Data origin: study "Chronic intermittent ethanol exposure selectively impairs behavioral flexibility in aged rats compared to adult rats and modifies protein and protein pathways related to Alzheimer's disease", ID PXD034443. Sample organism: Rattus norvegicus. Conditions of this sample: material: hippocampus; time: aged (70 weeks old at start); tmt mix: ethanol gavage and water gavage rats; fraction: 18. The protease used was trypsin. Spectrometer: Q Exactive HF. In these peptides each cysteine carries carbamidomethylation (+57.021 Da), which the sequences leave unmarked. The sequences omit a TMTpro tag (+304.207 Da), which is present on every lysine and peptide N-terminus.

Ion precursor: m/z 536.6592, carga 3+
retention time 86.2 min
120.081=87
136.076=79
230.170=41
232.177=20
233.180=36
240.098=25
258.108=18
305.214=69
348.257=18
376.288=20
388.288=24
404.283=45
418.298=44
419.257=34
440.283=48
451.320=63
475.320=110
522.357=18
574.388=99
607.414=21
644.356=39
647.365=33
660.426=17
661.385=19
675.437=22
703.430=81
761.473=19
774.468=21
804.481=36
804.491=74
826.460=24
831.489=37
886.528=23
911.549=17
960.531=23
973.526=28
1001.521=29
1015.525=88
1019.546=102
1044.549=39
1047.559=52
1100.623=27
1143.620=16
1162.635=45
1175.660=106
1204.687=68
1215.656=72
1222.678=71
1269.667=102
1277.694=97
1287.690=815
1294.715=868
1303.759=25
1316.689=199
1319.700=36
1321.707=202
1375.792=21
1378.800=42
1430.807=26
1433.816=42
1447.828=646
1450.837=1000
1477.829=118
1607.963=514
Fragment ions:
  451.320 y1
  522.357 y2
  1204.687 y8
  404.283 b1
  475.320 b2
  675.437 b4
  826.460 b5
  376.288 a1
  804.481 parent++
  1607.963 parent
  120.081 imm F
  305.214 cleaved tag
Possible sequences:
  VAISELFAK with a sodium ion in place of a proton (+21.982 Da) (unlocalised) (40%)
Observed mass: 1606.956 Da